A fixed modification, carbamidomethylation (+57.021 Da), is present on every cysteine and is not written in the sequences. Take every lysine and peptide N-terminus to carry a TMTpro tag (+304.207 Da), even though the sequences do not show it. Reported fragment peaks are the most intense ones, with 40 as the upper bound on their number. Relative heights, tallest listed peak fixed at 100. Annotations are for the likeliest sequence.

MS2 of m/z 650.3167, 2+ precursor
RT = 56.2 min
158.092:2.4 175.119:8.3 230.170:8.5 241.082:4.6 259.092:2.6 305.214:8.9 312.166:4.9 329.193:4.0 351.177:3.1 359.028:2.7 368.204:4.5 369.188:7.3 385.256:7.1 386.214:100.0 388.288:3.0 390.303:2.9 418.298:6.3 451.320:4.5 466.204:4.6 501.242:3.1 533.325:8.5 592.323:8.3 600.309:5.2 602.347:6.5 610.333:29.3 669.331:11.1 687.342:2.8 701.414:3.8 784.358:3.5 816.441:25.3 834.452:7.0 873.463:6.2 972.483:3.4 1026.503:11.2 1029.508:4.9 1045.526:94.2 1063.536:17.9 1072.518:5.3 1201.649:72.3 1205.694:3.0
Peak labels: y(1) = 175.12; y(3) = 329.19; y(4) = 386.21; y(5) = 501.24; y(6) = 600.31; b(1) = 418.30; b(2) = 533.33; y(1)-NH3 = 158.09; y(3)-NH3 = 312.17; y(4)-H2O = 368.20; y(4)-NH3 = 369.19; y(7)-H3PO4 = 669.33; y(8)-H3PO4 = 784.36; b(3)-H3PO4 = 602.35; b(4)-H3PO4 = 701.41; b(5)-H3PO4 = 816.44; b(6)-H3PO4 = 873.46; a(1) = 390.30; whole tag = 305.21
Plausible peptides: {"LDS(ph)VDGPGR": "high"}
Modifications: phosphorylation on S3
Monoisotopic mass: 1298.6192 Da
Error: -0.3 ppm
Share of listed intensity explained: 43%
Bond coverage: 7 of 8
Protein match: Tensin-3 (Tns3, Q5SSZ5)
Order not fixed by the main ion series: P7-G8

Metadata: Species of origin: Mus musculus. Experimental condition: material: chondrocytes; extract: phosphopeptide enriched (Fe-NTA); fraction: 09. Peptides were produced with trypsin as the protease. The data come from Orbitrap Fusion Lumos.